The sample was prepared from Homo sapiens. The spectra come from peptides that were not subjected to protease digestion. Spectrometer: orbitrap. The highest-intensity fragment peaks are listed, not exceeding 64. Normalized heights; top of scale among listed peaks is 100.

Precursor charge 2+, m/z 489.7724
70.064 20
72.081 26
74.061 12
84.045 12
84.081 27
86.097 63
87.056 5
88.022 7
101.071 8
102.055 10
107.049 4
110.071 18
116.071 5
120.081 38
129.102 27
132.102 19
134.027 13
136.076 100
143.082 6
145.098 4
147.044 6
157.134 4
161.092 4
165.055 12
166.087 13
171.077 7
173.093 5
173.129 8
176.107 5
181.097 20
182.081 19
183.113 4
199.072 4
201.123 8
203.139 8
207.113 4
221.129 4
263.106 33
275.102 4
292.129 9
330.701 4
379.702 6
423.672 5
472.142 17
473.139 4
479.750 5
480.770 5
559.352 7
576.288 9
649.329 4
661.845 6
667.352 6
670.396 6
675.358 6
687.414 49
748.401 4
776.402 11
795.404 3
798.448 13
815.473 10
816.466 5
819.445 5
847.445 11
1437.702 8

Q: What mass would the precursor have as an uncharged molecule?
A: 977.530 Da. Working: subtract the proton mass 1.00728 from the m/z, then multiply by 2.

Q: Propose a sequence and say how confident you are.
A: YQQRVTAL
Confidence: 99%

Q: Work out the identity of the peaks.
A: 72.081 imm V; 74.061 imm T; 84.045 imm Q-17; 86.097 imm L/I; 101.071 imm Q; 132.102 y1; 136.076 imm Y; 145.098 internal TA-28; 173.093 internal TA; 173.129 internal VT-28; 183.113 internal VT-18; 201.123 internal VT; 203.139 y2; 275.102 b2-17; 292.129 b2; 379.702 b6-18^2; 480.770 prec-18^2; 559.352 y5; 576.288 b4; 675.358 b5; 687.414 y6; 776.402 b6; 798.448 y7-17; 815.473 y7; 819.445 a7; 847.445 b7

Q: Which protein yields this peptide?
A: GRIP and coiled-coil domain-containing protein 2 (GCC2, Q8IWJ2), residues 1295 to 1302.

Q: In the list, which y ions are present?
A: y1, y2, y5, y6 and y7.

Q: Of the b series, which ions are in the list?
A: b2, b4, b5, b6 and b7.

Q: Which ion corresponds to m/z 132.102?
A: mz=132.102; ion=y1; description=the last residue (L), charge 1+